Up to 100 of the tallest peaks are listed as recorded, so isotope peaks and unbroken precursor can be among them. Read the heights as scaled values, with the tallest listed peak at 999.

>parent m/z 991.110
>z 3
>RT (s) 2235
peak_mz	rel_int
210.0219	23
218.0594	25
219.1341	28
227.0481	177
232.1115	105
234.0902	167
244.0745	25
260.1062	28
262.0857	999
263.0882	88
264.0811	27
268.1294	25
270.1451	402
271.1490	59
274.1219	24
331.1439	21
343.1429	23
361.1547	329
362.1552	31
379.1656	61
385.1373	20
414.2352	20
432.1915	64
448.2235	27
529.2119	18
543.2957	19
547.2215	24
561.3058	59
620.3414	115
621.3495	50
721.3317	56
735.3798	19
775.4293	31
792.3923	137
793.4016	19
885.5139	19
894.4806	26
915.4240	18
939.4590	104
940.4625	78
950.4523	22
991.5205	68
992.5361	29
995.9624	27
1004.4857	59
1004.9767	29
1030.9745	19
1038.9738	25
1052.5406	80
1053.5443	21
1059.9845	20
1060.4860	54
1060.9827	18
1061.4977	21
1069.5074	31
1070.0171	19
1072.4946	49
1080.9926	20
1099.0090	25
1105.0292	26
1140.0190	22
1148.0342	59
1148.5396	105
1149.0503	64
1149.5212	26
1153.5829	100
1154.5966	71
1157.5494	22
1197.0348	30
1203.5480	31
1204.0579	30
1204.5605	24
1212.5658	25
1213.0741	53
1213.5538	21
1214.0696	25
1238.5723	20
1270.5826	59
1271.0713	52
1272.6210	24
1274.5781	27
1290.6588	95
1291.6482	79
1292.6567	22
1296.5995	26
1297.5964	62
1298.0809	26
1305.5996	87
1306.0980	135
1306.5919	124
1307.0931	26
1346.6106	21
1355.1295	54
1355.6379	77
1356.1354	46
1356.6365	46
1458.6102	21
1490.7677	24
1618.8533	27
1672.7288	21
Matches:
  TC[+57.0215]VADESAENC[+57.0215]DKSLHTLFGDKLC[+57.0215]TV at M+1 (likely, 80%)
  TC[+57.0215]VADESAEN[+0.9840]C[+57.0215]DKSLHTLFGDKLC[+57.0215]TV (long shot, 10%)
Taxon: Homo sapiens
Observed mass: 2970.308 Da (M+1 peak)
Peaks accounted for (first sequence):
y2 219.1341
internal C[+57.0215]V-CO 232.1115
a2 234.0902
b2-H2O 244.0745
internal C[+57.0215]V 260.1062
b2 262.0857
b2 iso1 263.0882
internal LC[+57.0215] 274.1219
internal C[+57.0215]VA 331.1439
b3-H2O 343.1429
b3 361.1547
b3 iso1 362.1552
y3 379.1656
internal GDKL 414.2352
b4 432.1915
b5-H2O 529.2119
b5 547.2215
y5 620.3414
y5 iso1 621.3495
y6 735.3798
y7 792.3923
y7 iso1 793.4016
y8 939.4590
y8 iso1 940.4625
y17-NH3++ 995.9624
y17++ 1004.4857
y9 1052.5406
y9 iso1 1053.5443
y18-NH3++ 1060.4860
y18-NH3++ iso1 1060.9827
y20++ 1148.0342
y20++ iso1 1148.5396
y20++ iso2 1149.0503
y10 1153.5829
y21-H2O++ 1203.5480
y21-H2O++ iso1 1204.0579
y21-H2O++ iso2 1204.5605
y21++ 1212.5658
y21++ iso1 1213.0741
y11 1290.6588
b23++ 1296.5995
y23++ 1305.5996
y23++ iso1 1306.0980
y23++ iso2 1306.5919
y23++ iso3 1307.0931
y24-NH3++ 1346.6106
y24++ 1355.1295
y24++ iso1 1355.6379
y24++ iso2 1356.1354
y24++ iso3 1356.6365
y13 1490.7677
y14 1618.8533

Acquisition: The sample was taken from Homo sapiens. Conditions of this sample: material: lung tissue; clinical group: adjacent non-tumor lung; method: label-free LC-MS/MS, Q Exactive, basic reversed-phase fractionation; fraction: bRPLC fraction 07. Fragmentation was done with HCD.